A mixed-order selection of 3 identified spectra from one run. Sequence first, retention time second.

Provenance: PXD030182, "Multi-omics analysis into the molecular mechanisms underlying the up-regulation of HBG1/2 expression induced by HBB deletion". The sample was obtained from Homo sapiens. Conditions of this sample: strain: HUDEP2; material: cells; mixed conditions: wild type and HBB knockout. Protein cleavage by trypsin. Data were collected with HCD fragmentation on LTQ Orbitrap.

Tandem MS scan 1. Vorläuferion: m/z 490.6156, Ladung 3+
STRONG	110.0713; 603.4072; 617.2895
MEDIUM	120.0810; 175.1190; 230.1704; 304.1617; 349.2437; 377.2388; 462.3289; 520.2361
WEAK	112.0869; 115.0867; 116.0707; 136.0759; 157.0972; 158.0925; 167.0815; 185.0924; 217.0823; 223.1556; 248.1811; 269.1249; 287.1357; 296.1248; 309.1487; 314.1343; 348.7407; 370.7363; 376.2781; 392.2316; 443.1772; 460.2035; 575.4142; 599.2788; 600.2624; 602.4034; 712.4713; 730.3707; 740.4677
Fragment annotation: 110.0713 -> immonium H, 112.0869 -> immonium R-NH3, 120.0810 -> immonium F, 157.0972 -> int PS-CO, 158.0925 -> y1-NH3, 167.0815 -> int PS-H2O, 175.1190 -> y1, 185.0924 -> int PS, 217.0823 -> int SE, 230.1704 -> cleaved tag, 287.1357 -> y2-NH3, 296.1248 -> int PSE-H2O, 304.1617 -> y2, 309.1487 -> y5++, 314.1343 -> int PSE, 349.2437 -> a1, 370.7363 -> b4++, 377.2388 -> b1, 443.1772 -> int PSEE, 462.3289 -> a2, 520.2361 -> y4, 575.4142 -> a3, 599.2788 -> y5-H2O, 600.2624 -> y5-NH3, 603.4072 -> b3, 617.2895 -> y5, 712.4713 -> a4, 730.3707 -> y6, 740.4677 -> b4
Rank 1: (+229.16)-FILHIPSEER [confident]
Retention time: 83.3 min

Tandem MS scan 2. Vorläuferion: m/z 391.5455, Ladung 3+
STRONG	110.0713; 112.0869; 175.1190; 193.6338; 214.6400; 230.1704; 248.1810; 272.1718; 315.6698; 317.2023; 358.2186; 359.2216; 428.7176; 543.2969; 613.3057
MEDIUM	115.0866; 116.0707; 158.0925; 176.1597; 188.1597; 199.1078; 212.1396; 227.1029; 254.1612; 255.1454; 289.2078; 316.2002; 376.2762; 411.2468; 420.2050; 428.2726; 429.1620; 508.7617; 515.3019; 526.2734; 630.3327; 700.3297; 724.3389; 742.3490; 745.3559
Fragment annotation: 112.0869 -> immonium R-NH3, 158.0925 -> y1-NH3, 175.1190 -> y1, 199.1078 -> int PE-CO, 214.6400 -> y3++, 227.1029 -> int PE, 230.1704 -> cleaved tag, 254.1612 -> y2-H2O, 255.1454 -> y2-NH3, 272.1718 -> y2, 289.2078 -> a1, 315.6698 -> y5++, 317.2023 -> b1, 411.2468 -> y3-NH3, 420.2050 -> y7-NH3++, 428.2726 -> y3, 428.7176 -> y7++, 429.1620 -> int PESD, 515.3019 -> a3, 526.2734 -> y4-NH3, 543.2969 -> b3, 613.3057 -> y5-NH3, 630.3327 -> b4, 742.3490 -> y6-NH3, 745.3559 -> b5
Rank 1: (+229.16)-SPESDRPR [confident]
Retention time: 16.0 min

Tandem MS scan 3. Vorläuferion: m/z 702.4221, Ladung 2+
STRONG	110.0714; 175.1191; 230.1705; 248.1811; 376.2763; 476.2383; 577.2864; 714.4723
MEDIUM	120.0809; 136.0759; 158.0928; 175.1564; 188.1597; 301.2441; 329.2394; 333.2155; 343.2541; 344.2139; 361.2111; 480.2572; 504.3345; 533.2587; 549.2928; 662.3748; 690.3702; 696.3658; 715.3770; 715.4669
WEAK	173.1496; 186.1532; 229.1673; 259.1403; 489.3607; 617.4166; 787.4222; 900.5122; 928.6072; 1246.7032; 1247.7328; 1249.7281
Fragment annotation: 230.1705 -> cleaved tag, 333.2155 -> a1, 361.2111 -> b1, 376.2763 -> y1, 476.2383 -> b2, 504.3345 -> y2, 549.2928 -> a3, 577.2864 -> b3, 617.4166 -> y3, 662.3748 -> a4, 690.3702 -> b4, 714.4723 -> y4, 787.4222 -> b5, 900.5122 -> b6, 928.6072 -> y6
Rank 1: (+229.16)-MDTLPIQK(+229.16) [confident]
Retention time: 80.4 min